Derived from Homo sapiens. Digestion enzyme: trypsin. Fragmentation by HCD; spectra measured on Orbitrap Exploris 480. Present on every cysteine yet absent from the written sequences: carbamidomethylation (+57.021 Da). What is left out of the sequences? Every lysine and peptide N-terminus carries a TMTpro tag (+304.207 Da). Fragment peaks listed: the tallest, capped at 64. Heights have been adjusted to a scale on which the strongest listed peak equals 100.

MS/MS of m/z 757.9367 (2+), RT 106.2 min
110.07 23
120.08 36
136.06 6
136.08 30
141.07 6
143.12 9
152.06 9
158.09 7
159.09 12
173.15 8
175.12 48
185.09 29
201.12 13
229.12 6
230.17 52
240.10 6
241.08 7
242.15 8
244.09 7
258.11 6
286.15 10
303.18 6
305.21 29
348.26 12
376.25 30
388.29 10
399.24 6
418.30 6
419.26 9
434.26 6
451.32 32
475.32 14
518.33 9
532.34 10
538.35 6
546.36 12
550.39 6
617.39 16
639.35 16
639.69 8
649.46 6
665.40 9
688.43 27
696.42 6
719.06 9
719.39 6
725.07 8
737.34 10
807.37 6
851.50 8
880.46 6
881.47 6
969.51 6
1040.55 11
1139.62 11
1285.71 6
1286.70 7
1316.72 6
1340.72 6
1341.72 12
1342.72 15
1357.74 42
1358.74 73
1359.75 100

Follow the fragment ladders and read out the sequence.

The neutral mass of the precursor (m/z 757.9367, 2+) is 1513.859 Da.

y series read C-terminus first; origin at water plus a proton (19.018):
y1 175.12: +156.10 = R
y2 303.18: +128.06 = Q
y ion 969.51: +666.33 = a stretch that the mass alone does not identify
y ion 1040.55: +71.04 = A
y ion 1139.62: +99.07 = V
MH+ exceeds the last y ion by 375.25, corresponding to A with the terminal +304.21

The b series is read from the N-terminus and starts from a proton (1.007):
b1 376.25: +375.24 = A with the terminal +304.21
b2 475.32: +99.07 = V
b3 546.36: +71.04 = A
b4 617.39: +71.03 = A
b5 688.43: +71.04 = A
b6 851.50: +163.07 = Y

b 851.50 plus y 303.18 differs from the neutral mass plus two protons by 361.19 = a stretch that the mass alone does not identify

From these steps alone: AVAAAY[361.19]QR.

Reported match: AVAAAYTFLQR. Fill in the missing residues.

- TFL: calculated 361.200, observed 361.19
The peptide's calculated mass is 1513.858 Da.

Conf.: very strong, 99%
Peak assignments: 120.08 -> F immonium | 136.08 -> Y immonium | 158.09 -> y1-NH3 | 175.12 -> y1 | 242.15 -> internal VAA | 286.15 -> y2-NH3 | 303.18 -> y2 | 305.21 -> whole tag | 348.26 -> a1 | 376.25 -> b1 | 399.24 -> y3-NH3 | 475.32 -> b2 | 546.36 -> b3 | 617.39 -> b4 | 688.43 -> b5 | 851.50 -> b6 | 880.46 -> y7-H2O | 881.47 -> y7-H2O+i | 969.51 -> y8 | 1040.55 -> y9 | 1139.62 -> y10